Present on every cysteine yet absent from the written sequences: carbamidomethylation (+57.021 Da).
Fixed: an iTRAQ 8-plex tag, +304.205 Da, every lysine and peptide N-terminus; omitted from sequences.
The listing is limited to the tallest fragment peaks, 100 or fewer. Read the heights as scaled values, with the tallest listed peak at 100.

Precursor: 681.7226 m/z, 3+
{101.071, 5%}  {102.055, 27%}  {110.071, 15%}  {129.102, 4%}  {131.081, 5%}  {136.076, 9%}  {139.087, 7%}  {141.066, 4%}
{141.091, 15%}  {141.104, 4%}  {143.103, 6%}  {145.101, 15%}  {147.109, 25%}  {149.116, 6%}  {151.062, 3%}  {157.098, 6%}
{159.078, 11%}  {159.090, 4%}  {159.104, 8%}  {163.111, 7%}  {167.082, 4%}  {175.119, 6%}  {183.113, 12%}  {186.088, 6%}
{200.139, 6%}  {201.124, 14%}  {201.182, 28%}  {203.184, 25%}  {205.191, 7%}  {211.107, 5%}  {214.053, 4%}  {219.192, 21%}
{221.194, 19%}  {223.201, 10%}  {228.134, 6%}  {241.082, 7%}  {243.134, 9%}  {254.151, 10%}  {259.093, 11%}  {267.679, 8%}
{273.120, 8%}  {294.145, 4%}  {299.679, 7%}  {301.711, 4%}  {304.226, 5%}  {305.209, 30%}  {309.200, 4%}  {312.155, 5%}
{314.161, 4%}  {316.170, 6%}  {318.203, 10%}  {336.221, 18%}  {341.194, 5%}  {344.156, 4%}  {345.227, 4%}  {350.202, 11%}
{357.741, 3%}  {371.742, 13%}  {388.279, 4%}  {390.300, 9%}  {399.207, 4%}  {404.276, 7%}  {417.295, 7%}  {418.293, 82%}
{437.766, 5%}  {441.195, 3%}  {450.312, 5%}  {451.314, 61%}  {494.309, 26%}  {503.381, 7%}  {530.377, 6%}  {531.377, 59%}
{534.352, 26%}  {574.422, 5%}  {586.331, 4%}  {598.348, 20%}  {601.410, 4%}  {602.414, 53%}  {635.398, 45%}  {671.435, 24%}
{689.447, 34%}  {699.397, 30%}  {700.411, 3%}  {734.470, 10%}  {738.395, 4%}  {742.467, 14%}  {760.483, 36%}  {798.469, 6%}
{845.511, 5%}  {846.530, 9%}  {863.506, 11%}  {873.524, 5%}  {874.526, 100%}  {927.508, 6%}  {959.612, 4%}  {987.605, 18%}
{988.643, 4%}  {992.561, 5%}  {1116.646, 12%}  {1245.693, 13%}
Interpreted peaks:
* 451.314 = y1+
* 598.348 = y2+
* 299.679 = y2++
* 699.397 = y3+
* 350.202 = y3++
* 798.469 = y4+
* 927.508 = y5+
* 418.293 = b1+
* 531.377 = b2+
* 602.414 = b3+
* 689.447 = b4+
* 760.483 = b5+
* 874.526 = b6+
* 987.605 = b7+
* 1116.646 = b8+
* 1245.693 = b9+
* 534.352 = y2-CH4SO+
* 267.679 = y2-CH4SO++
* 635.398 = y3-CH4SO+
* 318.203 = y3-CH4SO++
* 341.194 = y3-H2O++
* 734.470 = y4-CH4SO+
* 863.506 = y5-CH4SO+
* 671.435 = b4-H2O+
* 742.467 = b5-H2O+
* 390.300 = a1+
* 503.381 = a2+
* 574.422 = a3+
* 846.530 = a6+
* 959.612 = a7+
* 183.113 = internal-VT-H2O
* 186.088 = internal-AN
* 200.139 = internal-NL-CO
* 201.124 = internal-VT
* 228.134 = internal-NL
* 241.082 = internal-EE-H2O
* 243.134 = internal-LE
* 259.093 = internal-EE
* 273.120 = internal-SAN
* 344.156 = internal-ASAN
* 102.055 = imm E
* 305.209 = cleaved tag
Potential peptides: {"LLASANLEEVTM(ox)K": 0.99}
Modifications: oxidation on M12
Chemical formula: C75[13C]14H155N21[15N]2O28S
Calculated mass: 2042.1543 Da
Precursor mass error: -4.1 ppm
Backbone bonds with an ion: 12 of 12
Measured neutral mass: 2042.146 Da
Order not shown by the fragments: none

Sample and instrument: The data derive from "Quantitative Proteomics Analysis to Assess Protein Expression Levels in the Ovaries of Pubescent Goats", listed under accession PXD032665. The biological source of the sample is Capra hircus. The sample: strain: Anhui white goat; material: ovary; itraq mix: prepubertal and pubertal ovaries. The protease here was trypsin. Note that the instrument was Q Exactive HF.